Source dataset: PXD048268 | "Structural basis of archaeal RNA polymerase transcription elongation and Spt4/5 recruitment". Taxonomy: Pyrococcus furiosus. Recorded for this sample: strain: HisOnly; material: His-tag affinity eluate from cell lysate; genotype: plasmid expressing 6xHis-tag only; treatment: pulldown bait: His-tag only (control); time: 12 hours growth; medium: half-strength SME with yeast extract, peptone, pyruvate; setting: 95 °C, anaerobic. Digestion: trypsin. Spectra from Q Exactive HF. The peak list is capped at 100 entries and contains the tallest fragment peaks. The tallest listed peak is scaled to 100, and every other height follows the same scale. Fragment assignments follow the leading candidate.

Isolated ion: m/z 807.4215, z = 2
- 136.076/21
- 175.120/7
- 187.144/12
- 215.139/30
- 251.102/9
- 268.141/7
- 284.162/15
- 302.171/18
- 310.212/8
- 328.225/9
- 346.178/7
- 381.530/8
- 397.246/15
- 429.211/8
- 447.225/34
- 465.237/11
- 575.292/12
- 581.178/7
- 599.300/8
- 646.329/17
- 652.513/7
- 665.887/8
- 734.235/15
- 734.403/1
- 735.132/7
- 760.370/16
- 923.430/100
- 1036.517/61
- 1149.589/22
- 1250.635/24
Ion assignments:
- 175.120: y_1 +R
- 575.292: y_5
- 646.329: y_6 +A
- 760.370: y_7 +N
- 923.430: y_8 +Y
- 1036.517: y_9 +I
- 1149.589: y_10 +L
- 1250.635: y_11 +T
- 251.102: b_2 +YS
- 465.237: b_4 +IT
- 346.178: b_3-H2O
- 447.225: b_4-H2O
- 187.144: internal IT-CO
- 215.139: internal IT
- 284.162: internal SIT-H2O
- 302.171: internal SIT
- 310.212: internal ITL-H2O
- 328.225: internal ITL
- 136.076: imm Y
Best candidate: YSITLIYNAGNTQR - 0.99
PTMs: none
Formula: C71H112N20O23
Calculated monoisotopic mass: 1612.8209 Da
Mass error: +4.7 ppm
Matched intensity: 83%
Bond coverage: 9 of 13
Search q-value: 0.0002
Observed mass: 1612.828 Da
Order taken from the database: Y1-S2, G10-Q13